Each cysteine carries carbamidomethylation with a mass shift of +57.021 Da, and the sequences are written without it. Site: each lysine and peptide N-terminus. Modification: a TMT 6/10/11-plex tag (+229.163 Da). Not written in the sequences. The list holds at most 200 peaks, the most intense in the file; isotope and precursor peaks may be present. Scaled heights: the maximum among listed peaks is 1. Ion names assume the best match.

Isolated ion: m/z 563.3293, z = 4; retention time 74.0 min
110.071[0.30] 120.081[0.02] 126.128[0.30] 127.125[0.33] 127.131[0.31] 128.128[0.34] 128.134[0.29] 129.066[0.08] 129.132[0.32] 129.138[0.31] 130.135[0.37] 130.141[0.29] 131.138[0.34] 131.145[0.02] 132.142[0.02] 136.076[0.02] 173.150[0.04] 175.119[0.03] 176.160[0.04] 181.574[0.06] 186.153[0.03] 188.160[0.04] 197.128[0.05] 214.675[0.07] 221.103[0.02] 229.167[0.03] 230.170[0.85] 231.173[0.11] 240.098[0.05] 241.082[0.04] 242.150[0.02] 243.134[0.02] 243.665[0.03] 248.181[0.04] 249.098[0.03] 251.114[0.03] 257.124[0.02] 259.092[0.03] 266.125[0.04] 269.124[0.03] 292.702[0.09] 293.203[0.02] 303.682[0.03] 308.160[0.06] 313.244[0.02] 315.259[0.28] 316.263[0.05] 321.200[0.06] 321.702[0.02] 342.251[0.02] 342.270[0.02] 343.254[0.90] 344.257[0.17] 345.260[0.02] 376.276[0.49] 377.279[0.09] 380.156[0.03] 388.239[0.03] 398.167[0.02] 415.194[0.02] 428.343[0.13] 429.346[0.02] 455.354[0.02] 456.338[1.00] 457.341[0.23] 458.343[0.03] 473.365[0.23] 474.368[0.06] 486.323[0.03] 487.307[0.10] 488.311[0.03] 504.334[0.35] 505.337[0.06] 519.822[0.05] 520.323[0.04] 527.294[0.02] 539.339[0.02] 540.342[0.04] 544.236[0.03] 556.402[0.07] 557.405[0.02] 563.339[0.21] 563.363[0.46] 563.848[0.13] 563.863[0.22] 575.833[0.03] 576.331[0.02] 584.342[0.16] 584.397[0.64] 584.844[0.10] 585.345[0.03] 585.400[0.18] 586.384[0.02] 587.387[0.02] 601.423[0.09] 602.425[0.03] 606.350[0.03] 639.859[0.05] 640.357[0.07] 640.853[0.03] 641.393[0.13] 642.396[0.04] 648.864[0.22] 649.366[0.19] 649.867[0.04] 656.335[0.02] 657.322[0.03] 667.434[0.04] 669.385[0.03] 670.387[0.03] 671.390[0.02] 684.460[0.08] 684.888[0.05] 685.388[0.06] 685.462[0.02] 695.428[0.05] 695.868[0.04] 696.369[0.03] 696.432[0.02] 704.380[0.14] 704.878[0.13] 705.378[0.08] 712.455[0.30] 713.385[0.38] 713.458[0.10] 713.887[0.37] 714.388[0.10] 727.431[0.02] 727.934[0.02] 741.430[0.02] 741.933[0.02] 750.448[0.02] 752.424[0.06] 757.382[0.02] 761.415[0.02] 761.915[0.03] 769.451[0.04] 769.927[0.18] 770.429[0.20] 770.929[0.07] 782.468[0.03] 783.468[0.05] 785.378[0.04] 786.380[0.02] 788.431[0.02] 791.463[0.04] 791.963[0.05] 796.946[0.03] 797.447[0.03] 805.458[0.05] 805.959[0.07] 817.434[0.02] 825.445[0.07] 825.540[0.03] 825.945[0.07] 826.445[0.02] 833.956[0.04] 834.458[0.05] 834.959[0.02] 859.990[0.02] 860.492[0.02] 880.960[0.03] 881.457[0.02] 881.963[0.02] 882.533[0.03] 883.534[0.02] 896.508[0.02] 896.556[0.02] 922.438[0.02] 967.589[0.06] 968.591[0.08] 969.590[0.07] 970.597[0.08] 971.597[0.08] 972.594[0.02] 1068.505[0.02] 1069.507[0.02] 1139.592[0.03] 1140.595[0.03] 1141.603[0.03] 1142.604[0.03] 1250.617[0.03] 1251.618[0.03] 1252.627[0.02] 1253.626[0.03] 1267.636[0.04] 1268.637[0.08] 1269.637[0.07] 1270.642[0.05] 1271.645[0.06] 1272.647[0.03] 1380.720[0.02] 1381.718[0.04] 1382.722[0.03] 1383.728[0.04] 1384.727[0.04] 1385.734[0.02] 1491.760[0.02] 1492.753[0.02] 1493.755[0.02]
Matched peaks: y1 at 376.276; y2 at 504.334; y3 at 641.393; y3++ at 321.200; y4 at 769.451; y5 at 882.533; y6++ at 519.822; y7++ at 584.342; y8++ at 648.864; y9++ at 713.385; y10++ at 769.927; y11++ at 833.956; b1 at 343.254; b2 at 456.338; b3 at 584.397; b4 at 712.455; b5 at 825.540; b9++ at 684.888; b10++ at 741.430; b11++ at 805.458; y2-H2O at 486.323; y2-NH3 at 487.307; y4-NH3 at 752.424; y7-NH3++ at 575.833; y8-H2O++ at 639.859; y8-NH3++ at 640.357; y9-H2O++ at 704.380; y10-NH3++ at 761.415; y11-NH3++ at 825.445; b4-NH3 at 695.428; b11-NH3++ at 796.946; a1 at 315.259; a2 at 428.343; a3 at 556.402; a4 at 684.460; EE-H2O internal at 241.082; IQ internal at 242.150; LE internal at 243.134; QQ internal at 257.124; EE internal at 259.092; QH internal at 266.125; EER internal at 415.194; ERIQ internal at 527.294; EEER internal at 544.236; immonium H at 110.071; whole tag at 230.170; reporter ion at 126.128; reporter ion at 127.125; reporter ion at 127.131; reporter ion at 128.128; reporter ion at 128.134; reporter ion at 129.132; reporter ion at 129.138; reporter ion at 130.135; reporter ion at 130.141; reporter ion at 131.138; reporter ion at 131.145; reporter ion iso1 at 132.142; whole tag iso1 at 231.173; a1 iso1 at 316.263; y3++ iso1 at 321.702; b1 iso1 at 344.257; b1 iso2 at 345.260; y1 iso1 at 377.279; a2 iso1 at 429.346; b2 iso1 at 457.341; b2 iso2 at 458.343; y2-NH3 iso1 at 488.311; y2 iso1 at 505.337; y6++ iso1 at 520.323; a3 iso1 at 557.405; y7-NH3++ iso1 at 576.331; y7++ iso1 at 584.844; y7++ iso2 at 585.345; b3 iso1 at 585.400; y8-NH3++ iso1 at 640.853; y3 iso1 at 642.396; y8++ iso1 at 649.366; y8++ iso2 at 649.867; b9++ iso1 at 685.388; a4 iso1 at 685.462; b4-NH3 iso1 at 696.432; y9-H2O++ iso1 at 704.878; y9-H2O++ iso2 at 705.378; b4 iso1 at 713.458; y9++ iso1 at 713.887; y9++ iso2 at 714.388; b10++ iso1 at 741.933; y10-NH3++ iso1 at 761.915; y10++ iso1 at 770.429; y10++ iso2 at 770.929; b11-NH3++ iso1 at 797.447; b11++ iso1 at 805.959; y11-NH3++ iso1 at 825.945; y11-NH3++ iso2 at 826.445; y11++ iso1 at 834.458; y11++ iso2 at 834.959; y5 iso1 at 883.534
Suggested sequence: LIQQLEEERIQHQK
Match probability: 99%
Other possibilities: nothing close
Modifications: only the fixed ones | Monoisotopic mass: 2249.2898 Da | Explained intensity: 75% | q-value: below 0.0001 | Protein's organism: Mus musculus | Order not fixed by the main ion series: none

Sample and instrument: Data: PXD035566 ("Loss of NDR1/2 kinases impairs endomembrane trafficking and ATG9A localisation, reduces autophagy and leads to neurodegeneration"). Species sampled: Mus musculus. Sample conditions: strain: C57BL/6J background; material: hippocampus; time: postnatal day 20; extract: total proteome (phospho-enrichment flow-through), high-pH reversed-phase fraction; tmt mix: 5 control and 5 Ndr1/2 double knockout hippocampi; fraction: high-pH fraction 4. The digest was prepared with trypsin. Acquisition: HCD on Orbitrap Eclipse.